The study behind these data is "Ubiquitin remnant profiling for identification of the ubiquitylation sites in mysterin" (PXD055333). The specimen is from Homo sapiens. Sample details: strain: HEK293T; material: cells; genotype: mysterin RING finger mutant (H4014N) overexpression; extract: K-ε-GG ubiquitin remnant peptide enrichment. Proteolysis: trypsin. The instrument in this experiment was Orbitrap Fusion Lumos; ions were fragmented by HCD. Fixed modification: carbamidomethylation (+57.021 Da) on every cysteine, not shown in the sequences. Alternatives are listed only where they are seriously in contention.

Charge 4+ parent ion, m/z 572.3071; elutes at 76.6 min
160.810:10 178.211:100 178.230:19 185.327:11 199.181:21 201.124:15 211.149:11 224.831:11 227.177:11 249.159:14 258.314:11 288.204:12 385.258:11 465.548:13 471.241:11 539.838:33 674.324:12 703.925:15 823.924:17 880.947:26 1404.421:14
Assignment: LIIWDSYTTNK[+114.0429]MHAIPLR
Probability: 0.60
Neutral mass: 2285.199 Da
Matched peaks:
160.810 10 ?
178.211 100 ?
178.230 19 ?
185.327 11 ?
199.181 21 a2
201.124 15 ?
211.149 11 ?
224.831 11 ?
227.177 11 b2
249.159 14 ?
258.314 11 ?
288.204 12 y2
385.258 11 y3
465.548 13 ?
471.241 11 ?
539.838 33 ?
674.324 12 ?
703.925 15 ?
823.924 17 ?
880.947 26 y14²⁺
1404.421 14 ?